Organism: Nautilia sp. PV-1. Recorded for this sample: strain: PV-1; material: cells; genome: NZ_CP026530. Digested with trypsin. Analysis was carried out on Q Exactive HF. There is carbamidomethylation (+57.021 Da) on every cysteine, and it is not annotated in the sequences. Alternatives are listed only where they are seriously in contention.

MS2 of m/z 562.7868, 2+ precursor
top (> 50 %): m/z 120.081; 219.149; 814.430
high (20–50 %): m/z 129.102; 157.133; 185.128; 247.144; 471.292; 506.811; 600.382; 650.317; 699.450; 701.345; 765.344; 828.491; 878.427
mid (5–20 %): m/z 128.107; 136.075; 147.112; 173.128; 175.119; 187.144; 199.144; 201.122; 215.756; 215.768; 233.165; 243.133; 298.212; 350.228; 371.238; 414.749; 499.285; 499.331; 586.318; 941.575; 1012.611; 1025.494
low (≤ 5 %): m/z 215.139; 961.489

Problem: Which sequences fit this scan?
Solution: {"VFLDSPM(ox)ATK": "99%"}

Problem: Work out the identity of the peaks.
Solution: y1+ (147.112), y6+ (650.317), y7+ (765.344), y8+ (878.427), y9+ (1025.494), b2+ (247.144), y1-H2O+ (129.102), y5-CH4SO+ (499.285), y6-CH4SO+ (586.318), y7-CH4SO+ (701.345), y8-CH4SO+ (814.430), a2+ (219.149), imm F (120.081)
Another precursor seems to contribute: IAIEVTKPVR (2+), giving y1+ (175.119), b2+ (185.128), b3+ (298.212), y3+ (371.238), y4+ (499.331), y5+ (600.382), y6+ (699.450), y7+ (828.491), y8+ (941.575), y9+ (1012.611)